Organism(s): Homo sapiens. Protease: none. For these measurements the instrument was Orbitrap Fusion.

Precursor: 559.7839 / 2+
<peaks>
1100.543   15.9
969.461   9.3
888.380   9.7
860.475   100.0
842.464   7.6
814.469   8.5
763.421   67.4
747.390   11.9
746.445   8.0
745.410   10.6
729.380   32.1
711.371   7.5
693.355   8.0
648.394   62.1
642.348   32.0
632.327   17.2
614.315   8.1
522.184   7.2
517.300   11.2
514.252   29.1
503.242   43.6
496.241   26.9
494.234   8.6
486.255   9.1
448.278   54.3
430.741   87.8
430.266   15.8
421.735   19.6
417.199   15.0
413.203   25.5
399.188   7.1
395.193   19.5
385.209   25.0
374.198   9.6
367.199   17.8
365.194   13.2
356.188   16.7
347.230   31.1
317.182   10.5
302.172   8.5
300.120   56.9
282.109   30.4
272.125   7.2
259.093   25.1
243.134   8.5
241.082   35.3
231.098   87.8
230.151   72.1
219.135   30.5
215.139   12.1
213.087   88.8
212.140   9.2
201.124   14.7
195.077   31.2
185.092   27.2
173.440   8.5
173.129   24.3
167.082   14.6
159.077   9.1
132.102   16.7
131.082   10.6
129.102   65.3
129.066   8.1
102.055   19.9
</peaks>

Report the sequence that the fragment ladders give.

In neutral form, the 2+ precursor at m/z 559.7839 has a mass of 1117.553 Da.

Stepping through the y ions from the C-terminus, beginning from water plus a proton (19.018):
y1 132.102: +113.084 = L/I
y2 219.135: +87.033 = S
y3 347.230: +128.095 = K
y4 448.278: +101.048 = T
y6 648.394: +200.116 = a gap that may be L/I + S, or T + V (this step gives no order)
y7 763.421: +115.027 = D
y8 860.475: +97.054 = P
Between the last y ion and the whole peptide (MH+): 258.09 = tentatively E + E

The steps fix {258.09}PD{200.116}TKSL, where a mass stands for residues that they leave open. I and L are not distinguished.

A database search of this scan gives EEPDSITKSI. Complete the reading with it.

Gap 258.09 -> EE (258.085)
Gap 200.116 -> SI (200.116)
Peptide mass: 1117.550 Da (calculated).

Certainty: 99%
Ion assignments: a1 102.055, y1 132.102, internal-PD-CO 185.092, y2-H2O 201.124, internal-TK-H2O 212.140, internal-PD 213.087, internal-IT 215.139, y2 219.135, internal-TK 230.151, a2 231.098, b2-H2O 241.082, b2 259.093, internal-PDS-H2O 282.109, internal-PDS 300.120, internal-SIT 302.172, internal-TKS 317.182, y3 347.230, internal-PDSI 413.203, internal-DSIT 417.199, y8-H2O^2 421.735, y4-H2O 430.266, y8^2 430.741, y4 448.278, y9-H2O^2 486.255, b9^2 494.234, internal-PDSIT 514.252, internal-PDSITK 642.348, y6 648.394, y7-H2O 745.410, y7 763.421, y8-H2O 842.464, y8 860.475, b9-H2O 969.461